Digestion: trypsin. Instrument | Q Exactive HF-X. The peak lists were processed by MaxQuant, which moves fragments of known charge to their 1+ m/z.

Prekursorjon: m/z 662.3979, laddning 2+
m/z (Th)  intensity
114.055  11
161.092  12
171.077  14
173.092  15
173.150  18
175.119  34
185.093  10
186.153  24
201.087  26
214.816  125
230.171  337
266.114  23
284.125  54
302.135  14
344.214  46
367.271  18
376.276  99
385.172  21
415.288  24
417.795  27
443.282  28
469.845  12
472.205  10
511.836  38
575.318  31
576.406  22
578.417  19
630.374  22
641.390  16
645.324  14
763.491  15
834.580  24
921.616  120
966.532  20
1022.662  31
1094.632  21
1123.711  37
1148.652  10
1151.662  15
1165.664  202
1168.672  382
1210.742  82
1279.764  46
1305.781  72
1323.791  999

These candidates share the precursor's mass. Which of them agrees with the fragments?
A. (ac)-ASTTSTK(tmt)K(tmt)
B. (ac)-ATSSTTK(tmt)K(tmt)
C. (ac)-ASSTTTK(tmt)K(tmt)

Answer: A
Matched b and y fragment ions: 10 for A, 7 for B and 6 for C.

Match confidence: 0.99
Peak annotations:
* 1323.791 = precursor
* 230.171 = whole tag
* 921.616 = y(4)
* 376.276 = y(1)
* 1210.742 = y(7)
* 284.125 = b(3)-H2O
* 511.836 = y(5) 2+
* 1123.711 = y(6)
* 1022.662 = y(5)
* 201.087 = b(2)
* 834.580 = y(3)
* 385.172 = b(4)-H2O
* 173.092 = a(2)
* 302.135 = b(3)
* 114.055 = b(1)
* 472.205 = b(5)-H2O